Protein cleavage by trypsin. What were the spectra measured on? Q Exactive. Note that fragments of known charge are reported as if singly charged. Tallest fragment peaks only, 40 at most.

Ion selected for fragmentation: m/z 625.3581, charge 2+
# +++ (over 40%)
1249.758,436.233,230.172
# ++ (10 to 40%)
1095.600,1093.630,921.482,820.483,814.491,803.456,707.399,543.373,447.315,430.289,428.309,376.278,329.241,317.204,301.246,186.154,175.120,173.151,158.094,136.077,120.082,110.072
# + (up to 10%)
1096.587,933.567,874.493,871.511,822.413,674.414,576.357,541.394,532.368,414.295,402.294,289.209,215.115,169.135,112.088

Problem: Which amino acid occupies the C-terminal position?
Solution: R (arginine).

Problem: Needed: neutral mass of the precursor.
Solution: 1248.702 Da = 2 × (m/z − 1.00728).

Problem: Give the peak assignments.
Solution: 175.120 (y1 +R); 436.233 (y4 +GFG); 822.413 (y8); 921.482 (y9 +V); 329.241 (b1 +(tmt)-V); 428.309 (b2 +V); 541.394 (b3 +L); 814.491 (b6 +GTD); 871.511 (b7 +G); 158.094 (y1-NH3); 215.115 (y2-NH3); 301.246 (a1); 112.088 (immonium R-NH3); 120.082 (immonium F); 230.172 (cleaved tag)

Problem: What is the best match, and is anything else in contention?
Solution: (tmt)-VVLGTDGFGR [secure]

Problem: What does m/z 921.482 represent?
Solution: Assignment for m/z 921.482: y9, i.e. the last 9 residues (VLGTDGFGR), charge 1+.

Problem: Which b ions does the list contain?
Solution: b1, b2, b3, b6 and b7.